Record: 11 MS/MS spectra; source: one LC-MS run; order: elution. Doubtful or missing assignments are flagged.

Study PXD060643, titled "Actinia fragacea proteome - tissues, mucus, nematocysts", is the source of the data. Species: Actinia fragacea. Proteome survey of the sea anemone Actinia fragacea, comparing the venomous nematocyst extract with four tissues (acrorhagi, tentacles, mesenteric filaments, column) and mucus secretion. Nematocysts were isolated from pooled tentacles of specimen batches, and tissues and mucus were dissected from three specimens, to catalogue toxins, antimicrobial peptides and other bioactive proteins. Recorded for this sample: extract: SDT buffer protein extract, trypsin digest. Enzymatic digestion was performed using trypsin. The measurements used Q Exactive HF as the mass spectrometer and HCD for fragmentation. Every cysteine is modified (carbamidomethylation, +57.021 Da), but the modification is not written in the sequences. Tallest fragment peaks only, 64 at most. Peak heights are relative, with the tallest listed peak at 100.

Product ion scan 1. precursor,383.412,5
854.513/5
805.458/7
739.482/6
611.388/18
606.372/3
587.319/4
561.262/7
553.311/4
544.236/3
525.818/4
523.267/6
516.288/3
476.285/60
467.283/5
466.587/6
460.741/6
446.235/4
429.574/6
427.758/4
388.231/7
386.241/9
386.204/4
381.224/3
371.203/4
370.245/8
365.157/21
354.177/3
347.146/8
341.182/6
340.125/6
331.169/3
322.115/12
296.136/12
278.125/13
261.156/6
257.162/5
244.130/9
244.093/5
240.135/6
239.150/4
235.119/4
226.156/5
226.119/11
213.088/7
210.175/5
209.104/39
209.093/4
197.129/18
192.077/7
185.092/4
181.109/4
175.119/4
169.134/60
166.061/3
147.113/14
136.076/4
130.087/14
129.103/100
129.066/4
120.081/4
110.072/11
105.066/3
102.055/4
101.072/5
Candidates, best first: no reliable match

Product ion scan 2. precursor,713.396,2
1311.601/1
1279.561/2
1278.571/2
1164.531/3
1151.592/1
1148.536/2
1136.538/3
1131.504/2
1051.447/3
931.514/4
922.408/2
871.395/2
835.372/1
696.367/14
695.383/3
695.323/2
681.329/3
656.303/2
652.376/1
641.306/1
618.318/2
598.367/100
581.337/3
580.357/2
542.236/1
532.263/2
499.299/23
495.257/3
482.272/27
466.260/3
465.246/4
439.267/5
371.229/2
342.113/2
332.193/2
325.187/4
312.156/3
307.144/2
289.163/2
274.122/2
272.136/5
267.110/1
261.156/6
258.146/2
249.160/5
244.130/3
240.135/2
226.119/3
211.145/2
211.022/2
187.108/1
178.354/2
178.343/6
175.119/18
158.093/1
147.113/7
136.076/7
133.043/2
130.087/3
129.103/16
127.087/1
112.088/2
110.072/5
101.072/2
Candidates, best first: none found

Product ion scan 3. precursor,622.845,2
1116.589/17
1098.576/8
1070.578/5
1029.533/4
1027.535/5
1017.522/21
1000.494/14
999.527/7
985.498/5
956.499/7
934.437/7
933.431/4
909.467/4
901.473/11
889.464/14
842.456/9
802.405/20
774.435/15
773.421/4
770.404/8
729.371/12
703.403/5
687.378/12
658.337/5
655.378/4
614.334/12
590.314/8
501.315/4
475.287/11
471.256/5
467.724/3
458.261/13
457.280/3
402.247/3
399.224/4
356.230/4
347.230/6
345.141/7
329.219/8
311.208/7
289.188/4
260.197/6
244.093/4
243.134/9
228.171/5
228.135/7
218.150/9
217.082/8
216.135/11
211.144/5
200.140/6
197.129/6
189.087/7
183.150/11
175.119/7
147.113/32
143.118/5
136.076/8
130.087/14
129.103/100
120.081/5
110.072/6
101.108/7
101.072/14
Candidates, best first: not identified

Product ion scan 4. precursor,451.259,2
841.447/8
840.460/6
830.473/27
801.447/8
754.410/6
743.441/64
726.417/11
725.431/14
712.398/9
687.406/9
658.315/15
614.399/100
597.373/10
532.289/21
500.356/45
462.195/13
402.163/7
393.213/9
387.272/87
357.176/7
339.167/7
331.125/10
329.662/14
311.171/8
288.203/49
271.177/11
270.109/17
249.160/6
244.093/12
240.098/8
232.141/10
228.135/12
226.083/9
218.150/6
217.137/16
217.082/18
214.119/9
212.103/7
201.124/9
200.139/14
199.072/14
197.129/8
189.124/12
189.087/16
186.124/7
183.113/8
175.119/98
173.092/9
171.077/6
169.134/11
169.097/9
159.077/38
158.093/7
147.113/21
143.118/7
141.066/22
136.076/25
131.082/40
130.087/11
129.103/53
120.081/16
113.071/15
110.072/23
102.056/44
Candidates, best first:
1. TGQDLVIR, 0.90
Explained peaks:
841.447/8 <unknown>
840.460/6 <unknown>
830.473/27 <unknown>
801.447/8 <unknown>
754.410/6 <unknown>
743.441/64 <y6>
726.417/11 <y6-NH3>
725.431/14 <y6-H2O>
712.398/9 <unknown>
687.406/9 <unknown>
658.315/15 <unknown>
614.399/100 <unknown>
597.373/10 <y5-H2O>
532.289/21 <unknown>
500.356/45 <y4>
462.195/13 <unknown>
402.163/7 <b4>
393.213/9 <unknown>
387.272/87 <y3>
357.176/7 <int QDL>
339.167/7 <unknown>
331.125/10 <unknown>
329.662/14 <unknown>
311.171/8 <unknown>
288.203/49 <y2>
271.177/11 <y2-NH3>
270.109/17 <b3-NH3>
249.160/6 <unknown>
244.093/12 <int QD>
240.098/8 <unknown>
232.141/10 <unknown>
228.135/12 <unknown>
226.083/9 <unknown>
218.150/6 <unknown>
217.137/16 <unknown>
217.082/18 <unknown>
214.119/9 <unknown>
212.103/7 <unknown>
201.124/9 <unknown>
200.139/14 <unknown>
199.072/14 <unknown>
197.129/8 <unknown>
189.124/12 <unknown>
189.087/16 <unknown>
186.124/7 <unknown>
183.113/8 <unknown>
175.119/98 <y1>
173.092/9 <unknown>
171.077/6 <unknown>
169.134/11 <unknown>
169.097/9 <unknown>
159.077/38 <b2>
158.093/7 <y1-NH3>
147.113/21 <unknown>
143.118/7 <unknown>
141.066/22 <b2-H2O>
136.076/25 <unknown>
131.082/40 <a2>
130.087/11 <unknown>
129.103/53 <unknown>
120.081/16 <unknown>
113.071/15 <unknown>
110.072/23 <unknown>
102.056/44 <unknown>

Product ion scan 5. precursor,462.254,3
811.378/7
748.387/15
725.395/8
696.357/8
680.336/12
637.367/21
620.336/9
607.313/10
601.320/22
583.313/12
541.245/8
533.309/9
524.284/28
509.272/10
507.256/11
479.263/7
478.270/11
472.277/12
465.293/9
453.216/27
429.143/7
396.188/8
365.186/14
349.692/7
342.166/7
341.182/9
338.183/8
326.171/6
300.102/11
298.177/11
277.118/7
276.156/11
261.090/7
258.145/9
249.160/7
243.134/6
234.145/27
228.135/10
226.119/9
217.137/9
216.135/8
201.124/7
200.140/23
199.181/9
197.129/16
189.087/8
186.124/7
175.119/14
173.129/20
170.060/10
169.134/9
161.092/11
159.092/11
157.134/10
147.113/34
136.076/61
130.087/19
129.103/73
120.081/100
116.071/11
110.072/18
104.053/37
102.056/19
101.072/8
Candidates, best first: none found

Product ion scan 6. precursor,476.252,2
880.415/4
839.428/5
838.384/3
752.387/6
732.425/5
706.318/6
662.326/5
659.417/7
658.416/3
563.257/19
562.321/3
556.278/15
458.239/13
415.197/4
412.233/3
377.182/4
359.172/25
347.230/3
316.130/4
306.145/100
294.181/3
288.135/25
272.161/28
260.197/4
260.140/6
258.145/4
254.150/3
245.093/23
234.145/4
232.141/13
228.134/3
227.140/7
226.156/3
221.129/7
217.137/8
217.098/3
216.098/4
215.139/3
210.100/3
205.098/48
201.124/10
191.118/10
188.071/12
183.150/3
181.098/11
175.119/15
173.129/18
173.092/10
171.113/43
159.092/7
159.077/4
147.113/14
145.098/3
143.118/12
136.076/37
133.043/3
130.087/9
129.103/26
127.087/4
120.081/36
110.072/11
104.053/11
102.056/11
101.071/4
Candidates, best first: no peptide assigned

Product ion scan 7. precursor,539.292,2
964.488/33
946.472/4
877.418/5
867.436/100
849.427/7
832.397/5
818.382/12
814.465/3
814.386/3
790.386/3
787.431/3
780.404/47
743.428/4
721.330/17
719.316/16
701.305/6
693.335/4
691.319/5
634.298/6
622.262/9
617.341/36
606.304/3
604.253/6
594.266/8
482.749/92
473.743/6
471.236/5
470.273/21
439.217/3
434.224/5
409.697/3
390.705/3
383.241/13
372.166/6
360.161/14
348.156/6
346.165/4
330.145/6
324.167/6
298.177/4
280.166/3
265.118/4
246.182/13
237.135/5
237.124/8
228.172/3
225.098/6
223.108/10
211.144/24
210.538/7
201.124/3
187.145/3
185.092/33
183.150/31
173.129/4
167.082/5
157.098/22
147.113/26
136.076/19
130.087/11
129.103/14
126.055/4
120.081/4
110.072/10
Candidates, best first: unassigned

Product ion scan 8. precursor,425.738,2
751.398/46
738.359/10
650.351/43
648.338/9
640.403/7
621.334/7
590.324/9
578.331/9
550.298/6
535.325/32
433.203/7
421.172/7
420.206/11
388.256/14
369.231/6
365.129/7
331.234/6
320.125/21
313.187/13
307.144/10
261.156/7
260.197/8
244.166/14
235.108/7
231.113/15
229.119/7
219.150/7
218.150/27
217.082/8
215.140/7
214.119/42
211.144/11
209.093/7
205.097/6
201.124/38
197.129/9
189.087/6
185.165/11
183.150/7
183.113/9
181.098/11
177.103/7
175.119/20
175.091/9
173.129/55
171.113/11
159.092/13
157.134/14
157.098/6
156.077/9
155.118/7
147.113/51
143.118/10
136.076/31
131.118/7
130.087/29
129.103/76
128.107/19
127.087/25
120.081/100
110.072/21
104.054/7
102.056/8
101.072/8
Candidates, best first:
1. VTDFGLAK, 0.99
Explained peaks:
751.398/46 <y7>
738.359/10 <unknown>
650.351/43 <y6>
648.338/9 <unknown>
640.403/7 <unknown>
621.334/7 <unknown>
590.324/9 <unknown>
578.331/9 <unknown>
550.298/6 <unknown>
535.325/32 <y5>
433.203/7 <unknown>
421.172/7 <int TDFG>
420.206/11 <unknown>
388.256/14 <y4>
369.231/6 <unknown>
365.129/7 <unknown>
331.234/6 <y3>
320.125/21 <int DFG>
313.187/13 <unknown>
307.144/10 <unknown>
261.156/7 <unknown>
260.197/8 <unknown>
244.166/14 <unknown>
235.108/7 <unknown>
231.113/15 <unknown>
229.119/7 <unknown>
219.150/7 <unknown>
218.150/27 <y2>
217.082/8 <int TD>
215.140/7 <unknown>
214.119/42 <unknown>
211.144/11 <unknown>
209.093/7 <unknown>
205.097/6 <int FG>
201.124/38 <b2>
197.129/9 <unknown>
189.087/6 <int TD-CO>
185.165/11 <unknown>
183.150/7 <unknown>
183.113/9 <b2-H2O>
181.098/11 <unknown>
177.103/7 <int FG-CO>
175.119/20 <unknown>
175.091/9 <unknown>
173.129/55 <a2>
171.113/11 <int GL>
159.092/13 <unknown>
157.134/14 <unknown>
157.098/6 <unknown>
156.077/9 <unknown>
155.118/7 <unknown>
147.113/51 <y1>
143.118/10 <int GL-CO>
136.076/31 <unknown>
131.118/7 <unknown>
130.087/29 <y1-NH3>
129.103/76 <y1-H2O>
128.107/19 <unknown>
127.087/25 <unknown>
120.081/100 <imm(F)>
110.072/21 <unknown>
104.054/7 <unknown>
102.056/8 <unknown>
101.072/8 <unknown>

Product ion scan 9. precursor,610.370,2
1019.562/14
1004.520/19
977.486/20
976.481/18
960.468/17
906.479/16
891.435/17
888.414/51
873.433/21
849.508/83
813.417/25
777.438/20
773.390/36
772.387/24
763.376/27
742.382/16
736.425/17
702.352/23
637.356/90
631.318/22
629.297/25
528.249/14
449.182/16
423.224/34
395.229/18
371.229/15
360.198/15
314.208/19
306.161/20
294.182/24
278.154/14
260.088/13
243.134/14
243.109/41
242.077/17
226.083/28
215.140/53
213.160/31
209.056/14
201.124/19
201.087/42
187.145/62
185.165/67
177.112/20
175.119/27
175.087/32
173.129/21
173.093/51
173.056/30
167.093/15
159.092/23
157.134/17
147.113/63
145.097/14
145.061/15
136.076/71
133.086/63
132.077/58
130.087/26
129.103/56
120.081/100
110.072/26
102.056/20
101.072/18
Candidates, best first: unidentified
Seems to contain ions of: NQYAITSYMK, charge 2, m/z 609.80; its peaks: y1 147.113, b2 243.109, y2 278.154, y4 528.249, y5 629.297, y6 742.382, y7 813.417, y8 976.481

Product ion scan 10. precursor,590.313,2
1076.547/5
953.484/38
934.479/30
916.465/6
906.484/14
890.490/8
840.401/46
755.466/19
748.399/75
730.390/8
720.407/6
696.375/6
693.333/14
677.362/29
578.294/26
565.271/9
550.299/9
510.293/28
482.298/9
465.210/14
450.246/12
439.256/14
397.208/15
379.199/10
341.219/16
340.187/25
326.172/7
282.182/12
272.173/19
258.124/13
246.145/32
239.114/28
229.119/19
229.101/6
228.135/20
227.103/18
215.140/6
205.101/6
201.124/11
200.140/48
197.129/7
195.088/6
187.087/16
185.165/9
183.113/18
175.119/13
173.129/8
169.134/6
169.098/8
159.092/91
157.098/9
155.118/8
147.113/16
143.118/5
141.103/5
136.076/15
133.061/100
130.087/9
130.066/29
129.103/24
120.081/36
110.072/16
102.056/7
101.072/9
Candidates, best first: no confident match
Seems to contain ions of: NLLFQDFQR, charge 2, m/z 590.81; its peaks: y1 175.119, b2 228.135, b3 341.219, y3 450.246, y4 565.271, y5 693.333, y6 840.401, y7 953.484

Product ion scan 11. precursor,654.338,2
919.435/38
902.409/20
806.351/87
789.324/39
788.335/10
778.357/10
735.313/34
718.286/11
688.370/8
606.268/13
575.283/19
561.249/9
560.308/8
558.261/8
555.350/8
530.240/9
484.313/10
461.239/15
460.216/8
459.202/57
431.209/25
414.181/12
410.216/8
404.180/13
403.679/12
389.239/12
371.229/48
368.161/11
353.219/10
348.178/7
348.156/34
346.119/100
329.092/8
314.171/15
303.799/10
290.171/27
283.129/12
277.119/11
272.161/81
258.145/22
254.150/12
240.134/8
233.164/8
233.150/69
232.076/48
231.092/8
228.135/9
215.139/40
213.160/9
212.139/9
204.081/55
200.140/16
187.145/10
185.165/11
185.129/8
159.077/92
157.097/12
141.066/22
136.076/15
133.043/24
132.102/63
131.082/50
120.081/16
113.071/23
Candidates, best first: none found